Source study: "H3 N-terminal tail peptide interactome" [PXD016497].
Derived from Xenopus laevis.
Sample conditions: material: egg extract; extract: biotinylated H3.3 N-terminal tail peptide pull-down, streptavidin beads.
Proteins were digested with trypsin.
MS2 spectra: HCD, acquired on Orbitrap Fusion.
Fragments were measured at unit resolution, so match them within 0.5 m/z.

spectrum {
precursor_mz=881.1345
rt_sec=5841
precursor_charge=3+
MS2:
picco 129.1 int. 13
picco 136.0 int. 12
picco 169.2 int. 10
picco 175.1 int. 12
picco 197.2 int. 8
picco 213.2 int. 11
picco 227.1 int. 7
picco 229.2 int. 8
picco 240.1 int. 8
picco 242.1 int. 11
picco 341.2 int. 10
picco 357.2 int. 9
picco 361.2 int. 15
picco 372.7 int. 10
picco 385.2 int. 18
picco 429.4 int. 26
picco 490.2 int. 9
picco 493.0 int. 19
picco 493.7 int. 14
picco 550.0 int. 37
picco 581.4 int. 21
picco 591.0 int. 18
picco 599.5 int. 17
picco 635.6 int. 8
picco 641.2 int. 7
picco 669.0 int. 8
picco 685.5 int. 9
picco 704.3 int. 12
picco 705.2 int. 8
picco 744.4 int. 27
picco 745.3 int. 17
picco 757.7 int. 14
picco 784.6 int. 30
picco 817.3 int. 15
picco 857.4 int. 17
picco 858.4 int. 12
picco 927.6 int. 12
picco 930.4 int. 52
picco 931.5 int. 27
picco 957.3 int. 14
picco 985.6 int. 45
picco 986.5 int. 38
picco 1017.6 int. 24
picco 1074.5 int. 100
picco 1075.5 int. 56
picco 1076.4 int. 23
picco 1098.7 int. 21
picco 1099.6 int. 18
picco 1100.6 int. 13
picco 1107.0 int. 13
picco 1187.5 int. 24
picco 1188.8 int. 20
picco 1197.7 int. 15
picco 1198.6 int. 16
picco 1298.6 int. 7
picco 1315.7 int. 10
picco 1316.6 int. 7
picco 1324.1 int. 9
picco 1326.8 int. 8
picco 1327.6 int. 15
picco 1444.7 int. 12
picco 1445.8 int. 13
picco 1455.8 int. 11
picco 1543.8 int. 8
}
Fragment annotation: 175.1 y1 +R, 361.2 y3 +GE, 490.2 y4 +E, 704.3 y6 +LT, 930.4 y8 +PE, 1074.5 y10 +GS, 1187.5 y11 +L, 1315.7 y12 +Q, 1444.7 y13 +E, 1543.8 y14 +V, 385.2 b3 +RID, 581.4 b5 +PV, 744.4 b6 +Y, 372.7 b6(2+), 857.4 b7 +I, 429.4 b7(2+), 985.6 b8 +Q, 1098.7 b9 +I, 550.0 b9(2+), 1197.7 b10 +V, 599.5 b10(2+), 1326.8 b11 +E, 784.6 b13(2+) +QL, 1298.6 y12-NH3, 129.1 a1, 357.2 a3, 242.1 a2 or b4(2+), 136.0 Y immonium, 931.5 y8 iso1, 1075.5 y10 iso1, 1099.6 b9 iso1, 1316.6 y12 iso1, 1445.8 y13 iso1
ID: RIDPVYIQIVEQLGSPELTEGER
Chance of being right: 99%
Elemental formula: C116H189N31O39 | Explained intensity: 63% | Bonds covered: 15 of 22 | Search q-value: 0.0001 | Protein match: acetyl-CoA carboxylase (LOC108715603, A0A1L8HZX3) | Position in protein: 2218-2240 | Taxon: Xenopus laevis | Observed mass: 2640.382 Da